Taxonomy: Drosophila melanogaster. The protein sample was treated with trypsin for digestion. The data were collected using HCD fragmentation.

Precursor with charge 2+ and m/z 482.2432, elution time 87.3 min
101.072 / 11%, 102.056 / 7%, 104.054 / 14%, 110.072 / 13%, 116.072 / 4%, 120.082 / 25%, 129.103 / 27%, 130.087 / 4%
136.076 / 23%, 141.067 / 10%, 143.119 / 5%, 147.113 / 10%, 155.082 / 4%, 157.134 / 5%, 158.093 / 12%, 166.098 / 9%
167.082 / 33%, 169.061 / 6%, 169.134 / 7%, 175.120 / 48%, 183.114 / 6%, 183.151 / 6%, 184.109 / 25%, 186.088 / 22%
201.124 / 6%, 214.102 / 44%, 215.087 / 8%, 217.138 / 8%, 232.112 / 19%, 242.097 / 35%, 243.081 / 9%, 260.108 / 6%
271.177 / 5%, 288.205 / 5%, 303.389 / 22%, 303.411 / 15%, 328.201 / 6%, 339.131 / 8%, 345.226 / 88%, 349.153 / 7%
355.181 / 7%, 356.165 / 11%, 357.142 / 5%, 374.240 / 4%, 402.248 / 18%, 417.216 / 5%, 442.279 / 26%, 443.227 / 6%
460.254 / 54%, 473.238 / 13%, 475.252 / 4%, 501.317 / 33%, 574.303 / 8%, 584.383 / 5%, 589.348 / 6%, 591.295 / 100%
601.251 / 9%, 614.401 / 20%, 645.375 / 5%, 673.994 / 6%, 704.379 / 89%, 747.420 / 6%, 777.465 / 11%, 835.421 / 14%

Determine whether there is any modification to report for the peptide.
Nope.

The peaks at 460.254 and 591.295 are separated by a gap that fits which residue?
The gap amounts to 131.041; the matching residue is methionine (M) at residue mass 131.040.

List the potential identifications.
{"QMIMDGLR": "99%"}

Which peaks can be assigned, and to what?
- 101.072: a1
- 104.054: imm(M)
- 158.093: y1-NH3
- 175.120: y1
- 232.112: a2
- 242.097: b2-H2O
- 243.081: b2-NH3
- 260.108: b2
- 271.177: y2-NH3
- 288.205: y2
- 328.201: y3-NH3
- 345.226: y3
- 355.181: b3-H2O
- 356.165: b3-NH3
- 443.227: y4-NH3
- 460.254: y4
- 473.238: prec-H2O^2
- 591.295: y5
- 601.251: b5-H2O
- 704.379: y6
- 835.421: y7